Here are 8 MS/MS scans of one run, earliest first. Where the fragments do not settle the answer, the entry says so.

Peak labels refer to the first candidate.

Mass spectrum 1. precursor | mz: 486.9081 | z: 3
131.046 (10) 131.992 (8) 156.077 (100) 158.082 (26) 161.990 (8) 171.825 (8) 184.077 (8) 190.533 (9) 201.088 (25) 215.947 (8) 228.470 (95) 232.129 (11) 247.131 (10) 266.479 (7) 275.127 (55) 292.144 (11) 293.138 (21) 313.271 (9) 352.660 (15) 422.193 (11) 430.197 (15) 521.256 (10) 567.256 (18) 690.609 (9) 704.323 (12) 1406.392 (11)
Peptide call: no confident match
Measured neutral mass: 1457.702 Da

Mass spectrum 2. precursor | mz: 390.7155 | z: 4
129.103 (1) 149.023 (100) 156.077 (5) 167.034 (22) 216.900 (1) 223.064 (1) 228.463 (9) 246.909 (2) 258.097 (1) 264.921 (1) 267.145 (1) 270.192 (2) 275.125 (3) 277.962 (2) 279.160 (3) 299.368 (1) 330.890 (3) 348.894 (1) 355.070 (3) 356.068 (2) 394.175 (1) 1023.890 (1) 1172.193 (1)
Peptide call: unknown
Measured neutral mass: 1558.833 Da

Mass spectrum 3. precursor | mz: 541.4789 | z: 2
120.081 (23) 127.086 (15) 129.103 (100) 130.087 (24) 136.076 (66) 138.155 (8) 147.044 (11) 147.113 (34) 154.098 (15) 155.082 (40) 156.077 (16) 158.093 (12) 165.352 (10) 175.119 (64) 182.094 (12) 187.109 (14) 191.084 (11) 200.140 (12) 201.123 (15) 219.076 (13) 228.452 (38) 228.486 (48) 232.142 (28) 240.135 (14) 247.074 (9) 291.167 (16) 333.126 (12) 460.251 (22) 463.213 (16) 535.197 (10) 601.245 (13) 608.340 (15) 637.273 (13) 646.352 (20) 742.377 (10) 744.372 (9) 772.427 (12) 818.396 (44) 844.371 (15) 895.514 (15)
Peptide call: no reliable match
Measured neutral mass: 1080.943 Da

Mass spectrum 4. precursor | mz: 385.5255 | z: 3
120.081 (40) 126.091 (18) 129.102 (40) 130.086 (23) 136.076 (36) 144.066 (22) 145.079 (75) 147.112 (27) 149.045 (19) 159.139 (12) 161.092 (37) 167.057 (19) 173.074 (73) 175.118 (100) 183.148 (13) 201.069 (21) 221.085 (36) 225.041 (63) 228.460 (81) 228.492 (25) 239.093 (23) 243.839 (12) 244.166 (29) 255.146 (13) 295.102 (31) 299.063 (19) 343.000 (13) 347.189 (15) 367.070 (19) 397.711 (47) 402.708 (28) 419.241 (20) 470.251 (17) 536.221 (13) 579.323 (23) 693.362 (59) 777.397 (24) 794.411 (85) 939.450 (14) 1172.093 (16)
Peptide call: none found
Measured neutral mass: 1153.555 Da

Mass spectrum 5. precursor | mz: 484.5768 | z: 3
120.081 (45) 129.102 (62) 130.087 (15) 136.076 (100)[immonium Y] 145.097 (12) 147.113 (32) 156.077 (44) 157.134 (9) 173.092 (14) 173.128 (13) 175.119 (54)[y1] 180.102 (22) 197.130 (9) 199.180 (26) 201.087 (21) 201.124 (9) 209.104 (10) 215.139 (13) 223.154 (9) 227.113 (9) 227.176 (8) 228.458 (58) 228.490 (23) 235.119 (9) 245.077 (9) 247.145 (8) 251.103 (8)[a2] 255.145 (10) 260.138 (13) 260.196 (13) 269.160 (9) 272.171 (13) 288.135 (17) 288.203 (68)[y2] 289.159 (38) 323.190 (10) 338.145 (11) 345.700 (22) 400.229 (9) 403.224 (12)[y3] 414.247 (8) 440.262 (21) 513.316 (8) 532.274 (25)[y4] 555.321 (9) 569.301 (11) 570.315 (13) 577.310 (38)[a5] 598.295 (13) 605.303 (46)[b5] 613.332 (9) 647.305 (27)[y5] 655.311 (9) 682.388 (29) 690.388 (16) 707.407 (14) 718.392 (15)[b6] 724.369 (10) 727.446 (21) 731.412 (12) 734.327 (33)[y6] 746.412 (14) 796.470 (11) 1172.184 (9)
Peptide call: YDRGLLSDEDLR [0.95]
Calculated monoisotopic mass: 1450.7052 Da; Cleavages seen: 7 of 11; Taxon: Homo sapiens; Measured neutral mass: 1450.709 Da; Residues the ladder does not order: Y1-L5

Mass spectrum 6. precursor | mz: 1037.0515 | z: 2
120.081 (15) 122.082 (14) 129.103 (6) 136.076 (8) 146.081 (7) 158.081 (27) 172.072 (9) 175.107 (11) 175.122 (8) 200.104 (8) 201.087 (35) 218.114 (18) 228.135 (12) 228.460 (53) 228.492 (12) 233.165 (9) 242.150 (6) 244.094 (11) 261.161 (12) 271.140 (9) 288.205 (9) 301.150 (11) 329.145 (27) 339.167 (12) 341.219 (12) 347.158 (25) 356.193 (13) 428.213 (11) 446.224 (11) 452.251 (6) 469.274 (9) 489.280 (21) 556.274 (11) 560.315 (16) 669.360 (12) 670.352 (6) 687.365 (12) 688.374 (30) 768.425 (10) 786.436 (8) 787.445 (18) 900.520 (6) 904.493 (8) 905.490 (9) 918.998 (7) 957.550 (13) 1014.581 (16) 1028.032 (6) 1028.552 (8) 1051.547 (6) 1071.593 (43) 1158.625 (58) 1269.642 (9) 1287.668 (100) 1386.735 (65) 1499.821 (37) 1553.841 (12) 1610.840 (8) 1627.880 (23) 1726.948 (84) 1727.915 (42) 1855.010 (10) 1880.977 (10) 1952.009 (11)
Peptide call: no peptide assigned
Measured neutral mass: 2072.088 Da

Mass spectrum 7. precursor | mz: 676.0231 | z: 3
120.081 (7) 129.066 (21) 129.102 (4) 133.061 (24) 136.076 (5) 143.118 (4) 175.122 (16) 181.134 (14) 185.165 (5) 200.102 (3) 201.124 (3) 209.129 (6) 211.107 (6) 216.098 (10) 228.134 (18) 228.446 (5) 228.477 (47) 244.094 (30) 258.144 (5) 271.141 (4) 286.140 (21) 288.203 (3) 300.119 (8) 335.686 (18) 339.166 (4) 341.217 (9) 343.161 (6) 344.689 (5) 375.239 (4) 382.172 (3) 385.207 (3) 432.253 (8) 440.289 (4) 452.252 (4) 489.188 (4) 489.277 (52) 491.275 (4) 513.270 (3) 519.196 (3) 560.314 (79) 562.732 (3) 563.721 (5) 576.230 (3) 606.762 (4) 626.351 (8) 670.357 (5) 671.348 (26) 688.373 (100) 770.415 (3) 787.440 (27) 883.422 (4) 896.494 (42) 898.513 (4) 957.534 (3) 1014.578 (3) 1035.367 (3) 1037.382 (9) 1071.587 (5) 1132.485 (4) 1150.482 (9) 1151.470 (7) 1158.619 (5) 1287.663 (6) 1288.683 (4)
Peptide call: no confident match
Measured neutral mass: 2025.047 Da

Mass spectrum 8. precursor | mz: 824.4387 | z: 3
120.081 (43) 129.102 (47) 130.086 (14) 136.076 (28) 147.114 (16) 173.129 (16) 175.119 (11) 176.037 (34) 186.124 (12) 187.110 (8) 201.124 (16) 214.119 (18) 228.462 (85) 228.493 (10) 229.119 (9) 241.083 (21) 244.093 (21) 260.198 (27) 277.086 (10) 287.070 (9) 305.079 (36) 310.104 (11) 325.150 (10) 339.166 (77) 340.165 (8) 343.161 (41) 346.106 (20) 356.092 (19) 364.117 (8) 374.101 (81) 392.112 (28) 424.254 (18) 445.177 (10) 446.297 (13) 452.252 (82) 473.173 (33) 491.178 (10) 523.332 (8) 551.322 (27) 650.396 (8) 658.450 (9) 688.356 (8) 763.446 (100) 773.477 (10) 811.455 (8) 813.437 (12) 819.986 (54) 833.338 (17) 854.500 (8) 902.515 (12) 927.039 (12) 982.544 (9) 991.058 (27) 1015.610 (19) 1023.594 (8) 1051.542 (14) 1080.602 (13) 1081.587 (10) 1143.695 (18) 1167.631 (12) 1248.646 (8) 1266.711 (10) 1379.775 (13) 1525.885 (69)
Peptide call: not identified
Measured neutral mass: 2470.294 Da

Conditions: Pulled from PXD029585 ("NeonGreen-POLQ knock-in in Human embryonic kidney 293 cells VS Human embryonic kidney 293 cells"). The sample comes from Homo sapiens. Sample conditions: strain: HEK-293T; material: nuclear extract; extract: mNeonGreen-Trap immunoprecipitation. Protein cleavage by trypsin. Fragment spectra were generated by HCD and measured on Orbitrap Exploris 480.